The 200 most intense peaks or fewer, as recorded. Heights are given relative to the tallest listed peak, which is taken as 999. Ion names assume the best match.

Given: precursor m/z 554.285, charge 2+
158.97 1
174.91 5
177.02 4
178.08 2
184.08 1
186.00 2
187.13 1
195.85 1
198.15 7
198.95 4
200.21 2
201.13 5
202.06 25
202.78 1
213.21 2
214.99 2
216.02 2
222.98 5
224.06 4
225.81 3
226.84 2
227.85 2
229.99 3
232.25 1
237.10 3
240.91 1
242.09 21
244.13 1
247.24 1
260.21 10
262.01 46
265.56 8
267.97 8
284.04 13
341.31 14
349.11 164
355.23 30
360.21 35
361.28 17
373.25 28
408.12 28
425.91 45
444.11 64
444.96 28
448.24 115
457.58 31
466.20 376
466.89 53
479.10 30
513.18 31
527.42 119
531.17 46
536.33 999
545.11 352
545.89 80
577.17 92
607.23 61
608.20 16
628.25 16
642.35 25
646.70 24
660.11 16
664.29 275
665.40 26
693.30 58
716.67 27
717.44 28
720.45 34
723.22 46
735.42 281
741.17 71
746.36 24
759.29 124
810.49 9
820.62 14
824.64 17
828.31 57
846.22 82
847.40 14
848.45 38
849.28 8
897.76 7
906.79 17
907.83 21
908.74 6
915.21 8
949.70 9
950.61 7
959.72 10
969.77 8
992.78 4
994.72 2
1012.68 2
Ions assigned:
ion	m/z
y2	262.01
y3	349.11
b4	444.11
b5-H2O	513.18
b5	531.17
p-H2O²⁺	545.11
y5	577.17
y6	664.29
y6 iso1	665.40
b7	759.29
b8-H2O	828.31
b8	846.22
b8 iso1	847.40
Leading candidate: EKVSSVESSR
ID confidence: 90%
Other possibilities: EKVSSEVSSR [5%]
The order of two neighbouring residues is in doubt.
Calculated mass: 1106.5568 Da; Share of listed intensity explained: 31%; From protein: Contactin-6 (CNTN6, Q9UQ52); Residues: 751-760; Species: Homo sapiens; Precursor neutral mass: 1106.555 Da

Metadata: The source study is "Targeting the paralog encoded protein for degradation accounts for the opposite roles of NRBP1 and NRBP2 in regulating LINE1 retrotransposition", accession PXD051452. The material is from Homo sapiens. Sample conditions: strain: MCF-7; material: cells; extract: immunoprecipitate, in-gel trypsin digest. The proteins were cleaved with trypsin. Fragment tolerance: 0.5 m/z.